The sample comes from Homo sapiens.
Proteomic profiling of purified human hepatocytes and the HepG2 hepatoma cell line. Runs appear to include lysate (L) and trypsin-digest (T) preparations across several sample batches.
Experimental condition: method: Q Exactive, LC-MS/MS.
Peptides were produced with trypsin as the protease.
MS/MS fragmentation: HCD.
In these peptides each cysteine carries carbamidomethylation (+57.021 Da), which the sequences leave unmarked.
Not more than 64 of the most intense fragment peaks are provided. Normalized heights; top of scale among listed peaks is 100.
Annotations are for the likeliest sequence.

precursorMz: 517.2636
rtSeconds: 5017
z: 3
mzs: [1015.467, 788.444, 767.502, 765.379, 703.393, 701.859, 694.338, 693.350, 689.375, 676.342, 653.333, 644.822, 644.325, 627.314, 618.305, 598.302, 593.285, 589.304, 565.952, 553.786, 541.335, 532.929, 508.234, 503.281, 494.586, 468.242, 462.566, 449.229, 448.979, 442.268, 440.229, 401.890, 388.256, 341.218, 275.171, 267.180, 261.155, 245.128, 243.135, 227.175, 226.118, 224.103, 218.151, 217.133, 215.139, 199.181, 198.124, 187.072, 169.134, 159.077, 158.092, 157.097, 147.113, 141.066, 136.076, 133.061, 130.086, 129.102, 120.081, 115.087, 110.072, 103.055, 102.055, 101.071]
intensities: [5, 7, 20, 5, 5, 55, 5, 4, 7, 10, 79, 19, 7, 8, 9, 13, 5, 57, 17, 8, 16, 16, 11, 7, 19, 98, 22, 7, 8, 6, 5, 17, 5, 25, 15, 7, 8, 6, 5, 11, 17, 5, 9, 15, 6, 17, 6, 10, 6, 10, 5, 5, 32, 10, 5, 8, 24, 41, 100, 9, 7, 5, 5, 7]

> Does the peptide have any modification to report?
None.

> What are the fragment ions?
y1 147.113, y2 218.151, y3 275.171, y4 388.256, y10 2+ 553.786, y11 2+ 589.304, y12 2+ 653.333, y13 2+ 701.859, y13 3+ 468.242, b2 245.128, y1-H2O 129.102, y1-NH3 130.086, y12-H2O 2+ 644.325, y12-NH3 2+ 644.822, y13-NH3 2+ 693.350, a2 217.133, internal PQ-CO 198.124, internal PQ 226.118, imm(Q) 101.071, imm(E) 102.055, imm(F) 120.081

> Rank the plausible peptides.
  FPQAMRTESNLGAK | 0.99